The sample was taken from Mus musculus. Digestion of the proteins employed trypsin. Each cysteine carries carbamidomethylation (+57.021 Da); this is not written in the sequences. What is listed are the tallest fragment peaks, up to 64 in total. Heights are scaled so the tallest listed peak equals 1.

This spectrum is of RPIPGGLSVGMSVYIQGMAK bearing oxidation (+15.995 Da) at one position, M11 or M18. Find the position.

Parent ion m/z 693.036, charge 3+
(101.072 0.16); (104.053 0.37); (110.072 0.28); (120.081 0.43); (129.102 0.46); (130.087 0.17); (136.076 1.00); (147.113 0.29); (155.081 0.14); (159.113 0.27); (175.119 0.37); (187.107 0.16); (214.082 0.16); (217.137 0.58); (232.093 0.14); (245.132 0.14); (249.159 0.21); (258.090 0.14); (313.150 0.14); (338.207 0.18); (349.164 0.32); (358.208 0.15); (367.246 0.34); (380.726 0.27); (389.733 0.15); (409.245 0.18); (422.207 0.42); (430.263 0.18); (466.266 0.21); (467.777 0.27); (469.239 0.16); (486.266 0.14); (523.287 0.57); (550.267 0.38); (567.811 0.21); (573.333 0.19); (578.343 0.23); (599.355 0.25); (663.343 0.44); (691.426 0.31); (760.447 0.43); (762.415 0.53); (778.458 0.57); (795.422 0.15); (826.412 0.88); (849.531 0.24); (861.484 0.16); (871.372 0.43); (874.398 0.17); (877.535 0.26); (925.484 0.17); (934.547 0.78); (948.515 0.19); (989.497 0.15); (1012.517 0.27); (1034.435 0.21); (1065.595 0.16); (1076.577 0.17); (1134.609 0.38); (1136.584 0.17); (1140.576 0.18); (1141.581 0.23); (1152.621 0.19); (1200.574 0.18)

The ions y4+ at 422.207, y6+ at 663.343 and y7+ at 826.412 fit M18 and not M11. Site = M18; peptide = RPIPGGLSVGMSVYIQGM[Oxidation]AK.

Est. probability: 0.99
Annotated peaks: 101.072 Q immonium; 104.053 M immonium; 129.102 y1-H2O+; 130.087 y1-NH3+; 136.076 Y immonium; 147.113 y1+; 155.081 int(PG); 159.113 int(SV-CO); 175.119 b3-H2O++; 187.107 int(SV); 358.208 y4-CH4SO+; 367.246 b3+; 380.726 b8-H2O++; 389.733 b8++; 422.207 y4+; 430.263 b9-H2O++; 467.777 b10++; 486.266 y5-CH4SO+; 550.267 y5+; 567.811 b12-H2O++; 578.343 b6+; 599.355 y6-CH4SO+; 663.343 y6+; 691.426 b7+; 760.447 b8-H2O+; 762.415 y7-CH4SO+; 778.458 b8+; 826.412 y7+; 849.531 a9+; 861.484 y8-CH4SO+; 877.535 b9+; 925.484 y8+; 934.547 b10+; 948.515 y9-CH4SO+; 1012.517 y9+; 1065.595 b11+; 1134.609 b12-H2O+; 1136.584 y11-CH4SO+; 1152.621 b12+; 1200.574 y11+